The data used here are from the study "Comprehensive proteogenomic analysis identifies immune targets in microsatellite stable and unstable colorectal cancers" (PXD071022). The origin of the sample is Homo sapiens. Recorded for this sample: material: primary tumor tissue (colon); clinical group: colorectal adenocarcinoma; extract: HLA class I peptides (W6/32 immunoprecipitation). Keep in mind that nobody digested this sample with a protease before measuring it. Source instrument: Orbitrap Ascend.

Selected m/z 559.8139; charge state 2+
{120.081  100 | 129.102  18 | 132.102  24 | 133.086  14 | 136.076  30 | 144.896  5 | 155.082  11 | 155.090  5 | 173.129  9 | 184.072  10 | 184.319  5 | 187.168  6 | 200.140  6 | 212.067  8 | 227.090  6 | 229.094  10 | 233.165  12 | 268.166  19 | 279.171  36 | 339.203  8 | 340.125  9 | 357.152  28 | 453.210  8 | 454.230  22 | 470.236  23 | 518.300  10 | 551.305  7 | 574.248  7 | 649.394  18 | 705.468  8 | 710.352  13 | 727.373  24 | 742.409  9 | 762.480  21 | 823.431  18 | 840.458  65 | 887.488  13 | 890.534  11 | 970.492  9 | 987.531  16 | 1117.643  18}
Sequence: NNQIKELFI [99%]
PTMs: none | Monoisotopic mass: 1117.6132 Da | Explained intensity: 66% | Cleavages seen: 6 of 8 | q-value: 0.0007 | Taxon: Homo sapiens | Measured neutral mass: 1117.613 Da
Fragment matches: 120.081: imm F; 132.102: y1; 212.067: b2-NH3; 229.094: b2; 279.171: y2; 340.125: b3-NH3; 357.152: b3; 453.210: b4-NH3; 470.236: b4; 518.300: int KELF; 551.305: parent-NH3++; 649.394: y5; 710.352: b6-NH3; 727.373: b6; 762.480: y6; 823.431: b7-NH3; 840.458: b7; 890.534: y7; 970.492: b8-NH3; 987.531: b8